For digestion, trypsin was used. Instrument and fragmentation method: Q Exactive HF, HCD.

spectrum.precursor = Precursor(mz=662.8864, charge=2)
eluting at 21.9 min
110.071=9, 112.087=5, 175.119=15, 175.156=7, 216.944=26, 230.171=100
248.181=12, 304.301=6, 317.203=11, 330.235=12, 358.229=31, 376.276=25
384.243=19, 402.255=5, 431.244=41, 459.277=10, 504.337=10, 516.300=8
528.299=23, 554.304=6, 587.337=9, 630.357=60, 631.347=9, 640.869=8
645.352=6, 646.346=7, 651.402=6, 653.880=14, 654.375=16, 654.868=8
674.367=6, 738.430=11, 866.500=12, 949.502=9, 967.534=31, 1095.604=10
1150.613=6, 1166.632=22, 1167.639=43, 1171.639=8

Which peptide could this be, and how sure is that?
#1 [TMT6plex]-QTGASFQK[TMT6plex] (confidence 99%)

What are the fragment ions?
230.171 cleaved tag
967.534 y7+
358.229 b1+
376.276 y1+
654.375 prec-NH3++
653.880 prec-H2O++
866.500 y6+
330.235 a1+
738.430 y4+
459.277 b2+
504.337 y2+
587.337 b4+
949.502 b7+
516.300 b3+
651.402 y3+
674.367 b5+

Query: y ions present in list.
y1, y2, y3, y4, y6 and y7.

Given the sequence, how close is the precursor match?
Theoretical m/z 662.8849; mass error +2.3 ppm.

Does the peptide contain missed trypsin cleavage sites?
The peptide contains none.

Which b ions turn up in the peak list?
b1, b2, b3, b4, b5 and b7.